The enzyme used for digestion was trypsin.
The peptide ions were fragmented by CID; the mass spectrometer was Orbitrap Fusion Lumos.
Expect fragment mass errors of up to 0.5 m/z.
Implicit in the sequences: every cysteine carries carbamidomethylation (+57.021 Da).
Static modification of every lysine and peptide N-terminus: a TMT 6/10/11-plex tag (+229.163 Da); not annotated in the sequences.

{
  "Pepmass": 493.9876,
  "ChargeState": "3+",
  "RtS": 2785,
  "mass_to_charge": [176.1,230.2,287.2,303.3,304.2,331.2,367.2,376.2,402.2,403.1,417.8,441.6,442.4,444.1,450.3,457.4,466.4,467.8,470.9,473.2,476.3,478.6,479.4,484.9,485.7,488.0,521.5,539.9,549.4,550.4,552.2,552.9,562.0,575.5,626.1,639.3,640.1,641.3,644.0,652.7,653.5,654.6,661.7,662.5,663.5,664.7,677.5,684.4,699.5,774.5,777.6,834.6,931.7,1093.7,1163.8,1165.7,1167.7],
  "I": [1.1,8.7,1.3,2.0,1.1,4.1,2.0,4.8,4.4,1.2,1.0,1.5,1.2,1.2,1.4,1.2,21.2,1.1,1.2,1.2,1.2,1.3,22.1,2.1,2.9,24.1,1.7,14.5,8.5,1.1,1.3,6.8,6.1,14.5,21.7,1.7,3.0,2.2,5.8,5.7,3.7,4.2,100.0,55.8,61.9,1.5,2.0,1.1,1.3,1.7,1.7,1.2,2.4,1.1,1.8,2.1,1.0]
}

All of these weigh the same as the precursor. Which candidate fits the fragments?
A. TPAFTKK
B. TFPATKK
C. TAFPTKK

TAFPTKK, labeled C. b and y ions matched to peaks: 7 for A, 8 for B and 12 for C.

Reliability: 99%
Peaks accounted for: b1 at 331.2 | y2^2 at 367.2 | y1 at 376.2 | b2 at 402.2 | b2 isotope at 403.1 | y4^2 at 466.4 | prec-H2O^3 at 488.0 | y5^2 at 539.9 | b3 at 549.4 | b3 isotope at 550.4 | b6^2 at 552.9 | y6^2 at 575.5 | y4 at 931.7